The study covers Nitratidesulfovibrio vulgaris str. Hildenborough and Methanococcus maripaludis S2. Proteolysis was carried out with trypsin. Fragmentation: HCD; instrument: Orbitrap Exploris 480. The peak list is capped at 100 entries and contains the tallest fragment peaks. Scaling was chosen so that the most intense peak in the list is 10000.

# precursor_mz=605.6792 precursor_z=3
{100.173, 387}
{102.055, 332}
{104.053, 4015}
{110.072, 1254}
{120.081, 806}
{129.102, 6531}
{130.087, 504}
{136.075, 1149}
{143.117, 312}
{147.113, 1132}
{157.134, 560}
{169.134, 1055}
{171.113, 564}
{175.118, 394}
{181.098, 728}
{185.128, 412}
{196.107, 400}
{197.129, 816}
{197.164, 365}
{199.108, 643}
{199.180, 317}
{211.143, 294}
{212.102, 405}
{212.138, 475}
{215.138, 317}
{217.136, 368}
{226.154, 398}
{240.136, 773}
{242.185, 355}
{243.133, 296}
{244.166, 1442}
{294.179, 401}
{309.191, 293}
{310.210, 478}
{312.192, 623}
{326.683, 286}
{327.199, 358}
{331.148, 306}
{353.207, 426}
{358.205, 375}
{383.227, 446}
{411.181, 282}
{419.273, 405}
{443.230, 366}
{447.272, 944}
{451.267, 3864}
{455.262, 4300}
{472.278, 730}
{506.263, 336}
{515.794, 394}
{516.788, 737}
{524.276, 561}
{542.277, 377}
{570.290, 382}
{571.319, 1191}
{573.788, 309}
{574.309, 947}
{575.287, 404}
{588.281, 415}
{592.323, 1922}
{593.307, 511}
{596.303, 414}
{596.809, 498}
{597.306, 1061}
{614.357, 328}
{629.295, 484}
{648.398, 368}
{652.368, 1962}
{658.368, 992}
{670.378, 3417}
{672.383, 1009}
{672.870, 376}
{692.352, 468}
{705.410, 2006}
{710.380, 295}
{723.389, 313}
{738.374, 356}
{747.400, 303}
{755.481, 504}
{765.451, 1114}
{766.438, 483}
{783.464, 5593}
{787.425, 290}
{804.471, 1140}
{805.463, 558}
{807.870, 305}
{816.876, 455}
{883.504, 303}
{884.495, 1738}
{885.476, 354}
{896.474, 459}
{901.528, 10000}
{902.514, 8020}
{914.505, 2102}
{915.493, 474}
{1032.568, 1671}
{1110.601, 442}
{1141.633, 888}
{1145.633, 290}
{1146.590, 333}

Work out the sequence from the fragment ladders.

From precursor m/z 605.6792 and charge 3+, the neutral mass comes to 1814.016 Da.

From the C-terminus, the y series, with water plus one proton (19.018) as its origin:
y1 147.113: +128.095 = K
y2 244.166: +97.053 = P
y3 358.205: +114.039 = N
y4 455.262: +97.057 = P
y5 592.323: +137.061 = H
y6 705.410: +113.087 = L/I
y7 804.471: +99.061 = V
y8 901.528: +97.057 = P
y9 1032.568: +131.040 = M
Final y -> MH+: 782.46 = a gap of unknown composition

The b series is read from the N-terminus and starts from a proton (1.007):
b2 242.185: +241.178 = a gap consistent with K + L/I
b4 472.278: +230.093 = a gap consistent with E + T, or M + V
b6 670.378: +198.100 = a gap consistent with P + T
b7 783.464: +113.086 = L/I
b8 914.505: +131.041 = M

That gives [241.178][230.093][198.100]LMPVLHPNPK; these steps do not settle the rest. L = Leu or Ile.

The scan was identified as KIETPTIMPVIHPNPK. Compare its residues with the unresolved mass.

The gap of 241.178 is KI, calculated 241.179.
The gap of 230.093 is ET, calculated 230.090.
The gap of 198.100 is PT, calculated 198.100.
Its calculated mass is 1814.012 Da, and the precursor gives 1814.016.

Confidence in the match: almost certain, 99%
Assignments: y1 at 147.113, y2 at 244.166, y3 at 358.205, y4 at 455.262, y5 at 592.323, y6 at 705.410, y6 2+ at 353.207, y7 at 804.471, y8 at 901.528, y8 2+ at 451.267, y9 at 1032.568, y9 2+ at 516.788, y12 2+ at 672.383, y14 2+ at 787.425, b2 at 242.185, b4 at 472.278, b6 at 670.378, b7 at 783.464, b8 at 914.505, y1-H2O at 129.102, y1-NH3 at 130.087, y2-H2O at 226.154, y8-NH3 at 884.495, b6-H2O at 652.368, b7-H2O at 765.451, b7-NH3 at 766.438, b7-H2O 2+ at 383.227, int. PV-CO at 169.134, int. TP-CO at 171.113, int. TP-H2O at 181.098, int. PV at 197.129, int. TP at 199.108, int. PN at 212.102, int. TI at 215.138, int. IE at 243.133, int. PTI-H2O at 294.179, int. PVI at 310.210, int. PTI at 312.192, int. PTIM at 443.230, int. PVIH at 447.272, int. PVIHPN at 658.368, Imm-E at 102.055, Imm-M at 104.053, Imm-H at 110.072